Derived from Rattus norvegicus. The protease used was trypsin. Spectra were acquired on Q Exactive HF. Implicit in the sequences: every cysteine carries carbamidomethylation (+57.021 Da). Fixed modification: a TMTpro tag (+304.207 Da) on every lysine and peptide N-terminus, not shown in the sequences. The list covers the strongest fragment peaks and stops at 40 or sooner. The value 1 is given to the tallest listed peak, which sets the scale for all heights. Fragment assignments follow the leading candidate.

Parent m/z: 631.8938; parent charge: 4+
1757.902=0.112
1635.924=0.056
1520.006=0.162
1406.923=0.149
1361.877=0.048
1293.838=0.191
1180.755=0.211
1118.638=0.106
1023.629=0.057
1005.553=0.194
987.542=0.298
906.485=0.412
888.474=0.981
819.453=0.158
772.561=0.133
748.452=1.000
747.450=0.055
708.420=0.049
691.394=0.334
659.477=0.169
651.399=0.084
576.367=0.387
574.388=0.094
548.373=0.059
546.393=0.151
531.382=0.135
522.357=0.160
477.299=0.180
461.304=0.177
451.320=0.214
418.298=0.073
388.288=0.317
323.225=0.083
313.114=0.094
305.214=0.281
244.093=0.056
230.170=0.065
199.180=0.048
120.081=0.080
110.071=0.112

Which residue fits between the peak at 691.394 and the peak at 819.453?
Here the gap is 128.059, a match for glutamine (Q) with its residue mass of 128.059.

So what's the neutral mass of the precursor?
2523.546 Da, the result of (m/z minus 1.00728) times 4.

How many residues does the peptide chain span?
Length: 15 residues.

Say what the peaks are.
{"int. DQ": 244.093, "whole tag": 305.214, "y1": 451.320, "b2": 477.299, "y2": 522.357, "int. LK": 546.393, "a3": 548.373, "b3": 576.367, "y3": 651.399, "int. LLK": 659.477, "b4": 691.394, "y4": 748.452, "int. LLLK": 772.561, "b5": 819.453, "b6-H2O": 888.474, "b6": 906.485, "b7-H2O": 987.542, "b7": 1005.553, "b8": 1118.638, "y5": 1180.755, "y6": 1293.838, "y7": 1406.923, "y8": 1520.006}

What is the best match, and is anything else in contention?
TAVDQSVLLLKPEAK - 0.99